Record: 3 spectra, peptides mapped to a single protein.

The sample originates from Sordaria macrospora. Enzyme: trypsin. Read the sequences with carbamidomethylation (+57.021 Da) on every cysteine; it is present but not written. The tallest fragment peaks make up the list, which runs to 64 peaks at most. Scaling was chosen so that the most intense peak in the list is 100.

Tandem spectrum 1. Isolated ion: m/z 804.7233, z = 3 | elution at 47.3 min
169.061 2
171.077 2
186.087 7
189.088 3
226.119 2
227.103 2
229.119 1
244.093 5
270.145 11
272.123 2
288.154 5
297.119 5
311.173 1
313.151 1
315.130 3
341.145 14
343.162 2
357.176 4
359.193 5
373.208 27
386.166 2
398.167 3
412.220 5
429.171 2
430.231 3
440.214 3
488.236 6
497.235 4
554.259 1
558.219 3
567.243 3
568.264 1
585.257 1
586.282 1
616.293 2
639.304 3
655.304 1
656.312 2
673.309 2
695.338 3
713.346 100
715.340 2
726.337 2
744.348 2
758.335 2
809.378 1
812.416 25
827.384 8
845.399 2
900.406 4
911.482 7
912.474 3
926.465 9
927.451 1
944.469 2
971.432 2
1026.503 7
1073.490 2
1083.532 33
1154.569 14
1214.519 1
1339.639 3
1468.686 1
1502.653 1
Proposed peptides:
#1 TSVAAN[+0.9840]GAATVEGQAGDVVPQDPEK (prob. 90%)
Peak assignments:
169.061 2 unknown
171.077 2 b(2)-H2O
186.087 7 int. GQ
189.088 3 b(2)
226.119 2 int. PQ
227.103 2 int. PE
229.119 1 int. VE
244.093 5 int. QD
270.145 11 b(3)-H2O
272.123 2 int. GDV
288.154 5 b(3)
297.119 5 int. EGQ-H2O
311.173 1 unknown
313.151 1 unknown
315.130 3 int. EGQ
341.145 14 int. PQD
343.162 2 int. AGDV
357.176 4 y(6)++
359.193 5 b(4)
373.208 27 y(3)
386.166 2 int. EGQA
398.167 3 unknown
412.220 5 b(5)-H2O
429.171 2 unknown
430.231 3 b(5)
440.214 3 int. VPQD
488.236 6 y(4)
497.235 4 unknown
554.259 1 unknown
558.219 3 unknown
567.243 3 int. PQDPE
568.264 1 unknown
585.257 1 b(7)-NH3
586.282 1 unknown
616.293 2 y(5)
639.304 3 unknown
655.304 1 b(8)-H2O
656.312 2 unknown
673.309 2 b(8)
695.338 3 y(6)-H2O
713.346 100 y(6)
715.340 2 unknown
726.337 2 b(9)-H2O
744.348 2 b(9)
758.335 2 unknown
809.378 1 unknown
812.416 25 y(7)
827.384 8 b(10)-H2O
845.399 2 b(10)
900.406 4 unknown
911.482 7 y(8)
912.474 3 unknown
926.465 9 b(11)-H2O
927.451 1 b(11)-NH3
944.469 2 b(11)
971.432 2 unknown
1026.503 7 y(9)
1073.490 2 unknown
1083.532 33 y(10)
1154.569 14 y(11)
1214.519 1 unknown
1339.639 3 y(13)
1468.686 1 y(14)
1502.653 1 unknown

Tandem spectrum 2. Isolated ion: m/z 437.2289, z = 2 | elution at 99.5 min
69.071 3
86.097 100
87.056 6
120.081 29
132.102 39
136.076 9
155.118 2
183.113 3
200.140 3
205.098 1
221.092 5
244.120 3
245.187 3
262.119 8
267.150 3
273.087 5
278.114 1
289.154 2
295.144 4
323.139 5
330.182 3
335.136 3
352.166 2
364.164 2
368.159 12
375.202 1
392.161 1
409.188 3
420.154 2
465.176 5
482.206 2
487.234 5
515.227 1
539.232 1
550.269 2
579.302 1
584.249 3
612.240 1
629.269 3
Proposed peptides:
#1 YGFFNIL (prob. 95%)
Peak assignments:
69.071 3 unknown
86.097 100 Imm-L/I
87.056 6 Imm-N
120.081 29 Imm-F
132.102 39 y(1)
136.076 9 Imm-Y
155.118 2 unknown
183.113 3 unknown
200.140 3 unknown
205.098 1 int. GF
221.092 5 b(2)
244.120 3 unknown
245.187 3 y(2)
262.119 8 int. FN
267.150 3 int. FF-CO
273.087 5 unknown
278.114 1 unknown
289.154 2 unknown
295.144 4 int. FF
323.139 5 unknown
330.182 3 unknown
335.136 3 unknown
352.166 2 int. GFF
364.164 2 unknown
368.159 12 b(3)
375.202 1 int. FNI
392.161 1 unknown
409.188 3 int. FFN
420.154 2 unknown
465.176 5 unknown
482.206 2 unknown
487.234 5 a(4)
515.227 1 b(4)
539.232 1 unknown
550.269 2 unknown
579.302 1 unknown
584.249 3 unknown
612.240 1 b(5)-NH3
629.269 3 b(5)

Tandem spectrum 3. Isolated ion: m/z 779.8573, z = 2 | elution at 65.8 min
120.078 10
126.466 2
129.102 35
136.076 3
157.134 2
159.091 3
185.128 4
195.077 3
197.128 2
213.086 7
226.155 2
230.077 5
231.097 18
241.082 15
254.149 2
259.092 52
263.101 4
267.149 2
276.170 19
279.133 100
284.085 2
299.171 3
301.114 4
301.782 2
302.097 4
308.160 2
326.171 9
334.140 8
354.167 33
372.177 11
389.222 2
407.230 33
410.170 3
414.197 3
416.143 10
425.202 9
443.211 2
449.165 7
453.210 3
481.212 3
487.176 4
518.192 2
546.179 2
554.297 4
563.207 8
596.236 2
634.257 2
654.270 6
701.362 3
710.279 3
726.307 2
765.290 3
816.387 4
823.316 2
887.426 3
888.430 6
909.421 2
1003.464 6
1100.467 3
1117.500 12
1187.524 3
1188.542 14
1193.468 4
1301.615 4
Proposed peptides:
#1 EELANDADFFKPY (prob. 99%)
Peak assignments:
120.078 10 Imm-F
126.466 2 unknown
129.102 35 unknown
136.076 3 Imm-Y
157.134 2 int. LA-CO
159.091 3 unknown
185.128 4 int. LA
195.077 3 unknown
197.128 2 unknown
213.086 7 unknown
226.155 2 int. KP
230.077 5 int. ND
231.097 18 a(2)
241.082 15 b(2)-H2O
254.149 2 unknown
259.092 52 b(2)
263.101 4 int. DF
267.149 2 unknown
276.170 19 int. FK
279.133 100 y(2)
284.085 2 unknown
299.171 3 int. LAN
301.114 4 int. AND
301.782 2 unknown
302.097 4 int. DAD
308.160 2 unknown
326.171 9 unknown
334.140 8 int. ADF
354.167 33 b(3)-H2O
372.177 11 b(3)
389.222 2 unknown
407.230 33 y(3)
410.170 3 int. DFF
414.197 3 int. LAND
416.143 10 int. NDAD
425.202 9 b(4)-H2O
443.211 2 b(4)
449.165 7 int. DADF
453.210 3 unknown
481.212 3 unknown
487.176 4 unknown
518.192 2 unknown
546.179 2 unknown
554.297 4 y(4)
563.207 8 unknown
596.236 2 unknown
634.257 2 unknown
654.270 6 b(6)-H2O
701.362 3 y(5)
710.279 3 unknown
726.307 2 unknown
765.290 3 unknown
816.387 4 y(6)
823.316 2 unknown
887.426 3 y(7)
888.430 6 unknown
909.421 2 unknown
1003.464 6 unknown
1100.467 3 unknown
1117.500 12 unknown
1187.524 3 y(10)
1188.542 14 unknown
1193.468 4 unknown
1301.615 4 unknown

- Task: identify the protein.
  Thioredoxin domain-containing protein (SMACR_08463, A0A8S8ZHC2).

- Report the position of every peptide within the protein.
  TSVAANGAATVEGQAGDVVPQDPEK (125-149), YGFFNIL (197-203), EELANDADFFKPY (239-251).

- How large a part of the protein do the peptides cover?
  The sequence coverage is 45 of 264 residues, equal to 17%.